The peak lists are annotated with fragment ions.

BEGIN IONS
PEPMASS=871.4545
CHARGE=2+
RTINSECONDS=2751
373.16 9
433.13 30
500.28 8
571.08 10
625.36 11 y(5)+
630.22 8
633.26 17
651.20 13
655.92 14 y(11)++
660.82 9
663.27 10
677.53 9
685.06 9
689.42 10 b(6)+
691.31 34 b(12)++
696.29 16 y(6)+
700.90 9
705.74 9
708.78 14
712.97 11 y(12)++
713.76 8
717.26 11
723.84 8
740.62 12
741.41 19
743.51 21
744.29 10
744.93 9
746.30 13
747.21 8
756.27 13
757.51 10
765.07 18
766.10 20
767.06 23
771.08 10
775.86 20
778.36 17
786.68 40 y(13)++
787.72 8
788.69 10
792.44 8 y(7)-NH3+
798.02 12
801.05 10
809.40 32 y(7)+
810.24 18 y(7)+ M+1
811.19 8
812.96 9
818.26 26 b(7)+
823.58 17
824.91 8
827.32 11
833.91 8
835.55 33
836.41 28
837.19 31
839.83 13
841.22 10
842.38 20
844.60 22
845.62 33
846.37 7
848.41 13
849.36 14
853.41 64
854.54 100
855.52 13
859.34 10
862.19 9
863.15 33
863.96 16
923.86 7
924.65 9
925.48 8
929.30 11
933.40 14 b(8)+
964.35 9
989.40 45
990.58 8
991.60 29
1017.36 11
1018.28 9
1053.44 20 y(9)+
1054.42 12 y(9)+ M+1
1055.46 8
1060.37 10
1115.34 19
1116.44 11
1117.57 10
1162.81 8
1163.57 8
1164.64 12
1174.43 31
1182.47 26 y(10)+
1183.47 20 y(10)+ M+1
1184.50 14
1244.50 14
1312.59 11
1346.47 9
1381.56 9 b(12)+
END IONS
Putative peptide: AVFNKEEDIATYTIK, confident, 99%
Mods: none | Molecular formula: C79H124N18O26 | Monoisotopic mass: 1740.8934 Da | Precursor mass error: +0.6 ppm | Backbone bonds with an ion: 10 of 14 | Order not shown by the fragments: A1-V2, T11-Y12, T13-K15

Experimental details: The digesting enzyme was trypsin. The peptide ions were fragmented by CID. Expect fragment mass errors of up to 0.5 m/z.